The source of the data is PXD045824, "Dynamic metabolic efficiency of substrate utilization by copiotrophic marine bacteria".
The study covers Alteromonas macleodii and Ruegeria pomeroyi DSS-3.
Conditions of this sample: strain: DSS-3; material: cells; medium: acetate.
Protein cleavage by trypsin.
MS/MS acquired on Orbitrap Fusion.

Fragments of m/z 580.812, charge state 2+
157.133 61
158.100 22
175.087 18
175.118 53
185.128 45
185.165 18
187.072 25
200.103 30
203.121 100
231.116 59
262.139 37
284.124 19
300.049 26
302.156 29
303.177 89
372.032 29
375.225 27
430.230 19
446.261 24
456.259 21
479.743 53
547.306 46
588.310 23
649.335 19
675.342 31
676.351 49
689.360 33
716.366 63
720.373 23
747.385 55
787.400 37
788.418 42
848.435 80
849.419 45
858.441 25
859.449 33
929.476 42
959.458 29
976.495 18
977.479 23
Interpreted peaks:
262.139	y2 +DK
375.225	y3 +L
446.261	y4 +A
547.306	y5 +T
676.351	y6 +E
747.385	y7 +A
848.435	y8 +T
976.495	y9 +Q
185.128	b2 +LA
959.458	y9-NH3
479.743	y9-H2O^2
157.133	a2
Best hit: LAQTAETALDK
Confidence: 99%
Formula: C49H85N13O19
Theoretical neutral mass: 1159.6085 Da
Bond coverage: 8 of 10
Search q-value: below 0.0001
From protein: Beta-ketoacyl-[acyl-carrier-protein] synthase III (fabH, Q5LQJ5)
Organism: Ruegeria pomeroyi
Residues whose order the peaks leave open: L1-A2, D10-K11